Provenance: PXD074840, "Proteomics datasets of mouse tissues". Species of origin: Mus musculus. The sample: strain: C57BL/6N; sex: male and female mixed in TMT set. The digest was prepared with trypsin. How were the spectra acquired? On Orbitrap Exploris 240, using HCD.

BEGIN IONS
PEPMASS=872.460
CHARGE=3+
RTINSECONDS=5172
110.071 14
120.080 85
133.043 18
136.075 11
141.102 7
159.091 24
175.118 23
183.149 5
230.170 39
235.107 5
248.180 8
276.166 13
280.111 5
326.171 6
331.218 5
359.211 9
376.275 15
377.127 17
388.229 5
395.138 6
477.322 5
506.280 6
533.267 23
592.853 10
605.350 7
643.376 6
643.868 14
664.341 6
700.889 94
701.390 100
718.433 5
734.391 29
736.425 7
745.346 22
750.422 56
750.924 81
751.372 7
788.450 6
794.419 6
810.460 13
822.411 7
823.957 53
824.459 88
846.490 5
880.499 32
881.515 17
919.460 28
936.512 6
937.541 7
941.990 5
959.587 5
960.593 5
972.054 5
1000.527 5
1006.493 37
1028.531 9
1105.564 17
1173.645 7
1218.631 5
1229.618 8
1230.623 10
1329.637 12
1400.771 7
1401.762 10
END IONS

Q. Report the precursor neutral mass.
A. From (m/z − 1.00728) × 3 we get 2614.358 Da.

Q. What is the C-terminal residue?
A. Arginine (R)

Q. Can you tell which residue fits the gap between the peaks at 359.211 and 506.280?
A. The residue mass of phenylalanine (F) is 147.068, which matches the gap of 147.069.

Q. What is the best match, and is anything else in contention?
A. {"(tmt)-EFLDFFWDIAK(tmt)PDQETR": 0.99}

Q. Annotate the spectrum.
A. F immonium at 120.080, W immonium at 159.091, y1 at 175.118, intact tag at 230.170, y2 at 276.166, a1 at 331.218, b1 at 359.211, b2 at 506.280, y4 at 533.267, y9(2+) at 643.868, b4 at 734.391, y6 at 745.346, y11(2+) at 794.419, a6 at 1000.527, b6 at 1028.531, y8 at 1173.645, b8 at 1329.637, y10 at 1401.762
Likely interfering peptide: (tmt)-LRPLSYPQTDVFLIC(cam)FSLVSPASFENVR, charge 4, m/z 871.97; its peaks: y3 at 388.229, y5 at 664.341, y6 at 751.372, y7 at 822.411, y8 at 919.460, b6 at 959.587, y9 at 1006.493, y10 at 1105.564, b10 at 1400.771